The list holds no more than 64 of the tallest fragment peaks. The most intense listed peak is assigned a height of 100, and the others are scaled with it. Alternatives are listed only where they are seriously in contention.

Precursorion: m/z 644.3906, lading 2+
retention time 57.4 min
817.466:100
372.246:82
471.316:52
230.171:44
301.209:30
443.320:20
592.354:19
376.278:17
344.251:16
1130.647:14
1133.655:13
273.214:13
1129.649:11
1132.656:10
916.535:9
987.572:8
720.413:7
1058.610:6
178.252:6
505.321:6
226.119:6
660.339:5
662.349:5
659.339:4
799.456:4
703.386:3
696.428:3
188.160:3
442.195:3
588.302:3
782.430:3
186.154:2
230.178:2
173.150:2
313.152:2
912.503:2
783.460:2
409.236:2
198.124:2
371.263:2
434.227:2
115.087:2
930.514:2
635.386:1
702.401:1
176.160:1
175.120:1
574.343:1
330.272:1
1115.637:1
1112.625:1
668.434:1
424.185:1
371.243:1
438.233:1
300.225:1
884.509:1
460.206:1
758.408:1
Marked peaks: 376.28 y1 +K[+229.1629] | 505.32 y2 +E | 592.35 y3 +S | 720.41 y4 +Q | 817.47 y5 +P | 409.24 y5++ | 916.54 y6 +V | 987.57 y7 +A | 301.21 b1 +[+229.1629]-A | 372.25 b2 +A | 471.32 b3 +V | 696.43 b5 +PQ | 783.46 b6 +S | 912.50 b7 +E | 574.34 y3-H2O | 702.40 y4-H2O | 703.39 y4-NH3 | 799.46 y5-H2O | 273.21 a1 | 344.25 a2 | 443.32 a3 | 668.43 a5 | 884.51 a7 | 635.39 precursor-H2O++ | 198.12 PQ-CO internal | 226.12 PQ internal | 313.15 PQS internal | 442.20 PQSE internal | 230.17 tag ion
Call: [+229.1629]-AAVPQSEK[+229.1629] (99%)
Molecular formula: C51[13C]8H100N12[15N]2O17; Theoretical neutral mass: 1286.7600 Da; Error: +5.2 ppm; From protein: Glycoside hydrolase family 18 (Dhaf_4489, B8FWJ2); Measured neutral mass: 1286.767 Da; Residues the ladder does not order: none

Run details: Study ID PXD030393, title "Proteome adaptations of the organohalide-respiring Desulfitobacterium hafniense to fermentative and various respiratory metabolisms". Sample origin: Desulfitobacterium hafniense DCB-2. Experimental condition: strain: DCB-2; material: cells; extract: OFF-Gel peptide fraction; fraction: 06. Enzyme used for proteolysis: trypsin. Fragmentation: HCD; instrument: Orbitrap Fusion Lumos.